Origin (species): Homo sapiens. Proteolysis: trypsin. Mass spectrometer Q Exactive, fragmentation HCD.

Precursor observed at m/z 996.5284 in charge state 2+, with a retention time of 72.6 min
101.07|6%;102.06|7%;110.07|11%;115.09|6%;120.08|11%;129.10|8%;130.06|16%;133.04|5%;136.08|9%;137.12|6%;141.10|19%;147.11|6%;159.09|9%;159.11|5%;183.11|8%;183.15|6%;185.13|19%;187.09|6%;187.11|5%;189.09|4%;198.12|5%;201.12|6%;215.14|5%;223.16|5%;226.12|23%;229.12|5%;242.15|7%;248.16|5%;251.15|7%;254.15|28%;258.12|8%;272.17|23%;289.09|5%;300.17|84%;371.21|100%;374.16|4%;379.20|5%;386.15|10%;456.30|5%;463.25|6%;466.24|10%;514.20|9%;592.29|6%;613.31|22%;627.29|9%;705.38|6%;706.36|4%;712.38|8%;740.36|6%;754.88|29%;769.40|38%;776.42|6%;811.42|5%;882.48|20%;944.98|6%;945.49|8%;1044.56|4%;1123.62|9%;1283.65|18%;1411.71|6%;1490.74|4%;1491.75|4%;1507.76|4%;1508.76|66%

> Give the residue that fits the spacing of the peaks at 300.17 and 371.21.
Subtraction gives 71.04, which matches the residue mass of alanine (A) (71.04).

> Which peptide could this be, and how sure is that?
* LWALPQC(+57.02)QLLGVFSGHR(+10.01) (prob. 0.99)

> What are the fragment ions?
ion	m/z
b3	371.21
b2	300.17
y13	1508.76
y7	769.40
y13^2	754.88
a2	272.17
internal-PQ	226.12
y5	613.31
y8	882.48
y1	185.13
y11	1283.65
imm. F	120.08
imm. H	110.07
y4	466.24
internal-PQC(+57.02)	386.15
imm. W	159.09
internal-PQC(+57.02)QL	627.29
y10	1123.62
internal-PQC(+57.02)Q	514.20
y6	712.38
internal-WA	258.12
internal-QL	242.15
y12	1411.71
imm. Q	101.07
imm. C(cam)	133.04
y3	379.20
y14^2	811.42
internal-QC(+57.02)	289.09
internal-PQ-CO	198.12
y13-H2O 13C	1491.75
y13-H2O	1490.74
y12^2	706.36

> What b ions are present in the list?
b2 and b3.

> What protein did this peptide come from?
Transducin beta-like protein 3 (TBL3, Q12788), residues 505 to 521.

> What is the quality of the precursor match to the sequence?
Computed m/z 996.5292, giving -0.8 ppm error.